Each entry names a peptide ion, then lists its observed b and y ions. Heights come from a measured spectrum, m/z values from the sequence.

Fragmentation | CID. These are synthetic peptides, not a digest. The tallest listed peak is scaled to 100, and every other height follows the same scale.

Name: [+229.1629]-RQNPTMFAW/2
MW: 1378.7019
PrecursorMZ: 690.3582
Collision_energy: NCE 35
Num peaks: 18
205.097 3 y1
276.134 3 y2
363.216 1 b4++
386.271 9 b1
413.740 6 b5++
423.203 1 y3
479.261 29 b6++
514.330 4 b2
552.795 63 b7++
554.243 2 y4
588.313 100 b8++
628.373 12 b3
655.291 2 y5
752.344 5 y6
826.473 4 b5
957.514 12 b6
1104.582 6 b7
1175.619 8 b8

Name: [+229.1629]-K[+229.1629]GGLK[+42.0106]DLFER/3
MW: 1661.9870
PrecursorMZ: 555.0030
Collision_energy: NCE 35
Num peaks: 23
175.119 11 y1
294.218 5 b1++
304.162 2 y2
322.728 2 b2++
351.239 8 b3++
407.781 10 b4++
451.230 3 y3
492.834 20 b5++
538.790 1 y9++
550.347 100 b6++
564.314 69 y4
587.428 4 b1
606.889 61 b7++
644.450 3 b2
679.341 8 y5
680.424 47 b8++
701.471 1 b3
744.945 83 b9++
814.555 2 b4
849.446 6 y6
962.531 1 y7
1019.552 1 y8
1076.573 4 y9

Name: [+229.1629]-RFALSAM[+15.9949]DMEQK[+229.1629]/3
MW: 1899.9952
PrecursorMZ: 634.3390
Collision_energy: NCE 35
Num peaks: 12
376.276 29 y1
438.269 10 b6++
504.334 33 y2
511.786 5 b7++
569.300 100 b8++
604.377 5 b3
699.341 29 b10++
717.461 5 b4
763.371 19 b11++
764.417 52 y4
875.530 14 b6
879.444 10 y5

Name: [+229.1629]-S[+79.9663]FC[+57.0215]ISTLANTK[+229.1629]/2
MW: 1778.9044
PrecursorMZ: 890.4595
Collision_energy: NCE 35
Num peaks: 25
376.276 83 y1
388.247 1 y5++
397.169 13 b1
438.771 2 y6++
477.323 29 y2
482.287 3 y7++
544.237 8 b2
591.366 54 y3
618.845 9 y9++
662.403 68 y4
692.379 14 y10++
704.268 25 b3
775.488 35 y5
817.352 61 b4
876.535 27 y6
904.384 3 b5
963.567 100 y7
1005.431 2 b6
1076.651 34 y8
1118.516 5 b7
1189.553 21 b8
1236.682 26 y9
1303.595 9 b9
1383.750 37 y10
1404.643 12 b10

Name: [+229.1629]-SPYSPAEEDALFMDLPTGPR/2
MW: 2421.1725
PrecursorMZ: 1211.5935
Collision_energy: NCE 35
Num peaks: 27
527.294 13 y5
577.318 9 b3
640.378 100 y6
664.350 22 b4
755.405 5 y7
795.877 1 y14++
832.440 6 b6
879.922 2 y16++
886.445 8 y8
961.483 14 b7
1033.514 17 y9
1053.496 8 y19++
1090.525 11 b8
1146.598 9 y10
1217.635 15 y11
1276.589 6 b10
1332.662 11 y12
1389.674 10 b11
1461.704 11 y13
1536.742 8 b12
1590.747 5 y14
1661.784 3 y15
1667.782 2 b13
1758.837 26 y16
1782.809 49 b14
1845.869 6 y17
1895.893 5 b15

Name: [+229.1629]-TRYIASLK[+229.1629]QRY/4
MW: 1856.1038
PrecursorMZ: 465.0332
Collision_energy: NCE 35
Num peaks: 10
244.163 40 b2++
338.182 10 y2
412.253 10 y4++
417.755 10 b5++
507.317 100 b9+++
512.311 30 y6++
517.813 10 b7++
547.830 100 y7++
604.372 30 y8++
685.903 30 y9++

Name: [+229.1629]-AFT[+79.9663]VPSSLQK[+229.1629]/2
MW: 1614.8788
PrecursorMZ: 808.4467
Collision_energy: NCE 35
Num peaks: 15
301.207 6 b1
376.276 10 y1
448.276 8 b2
504.334 4 y2
584.812 1 y8++
617.418 3 y3
629.290 5 b3
704.450 5 y4
728.358 7 b4
791.482 5 y5
888.535 100 y6
987.604 56 y7
1168.618 2 y8
1240.618 3 b9
1315.686 1 y9

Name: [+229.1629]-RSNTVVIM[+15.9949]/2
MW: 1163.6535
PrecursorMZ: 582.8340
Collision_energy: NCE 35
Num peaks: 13
166.053 2 y1
279.137 10 y2
344.701 3 b4++
378.206 3 y3
386.271 3 b1
394.235 13 b5++
443.769 66 b6++
477.274 1 y4
500.311 100 b7++
688.394 2 b4
787.462 12 b5
886.531 33 b6
999.615 19 b7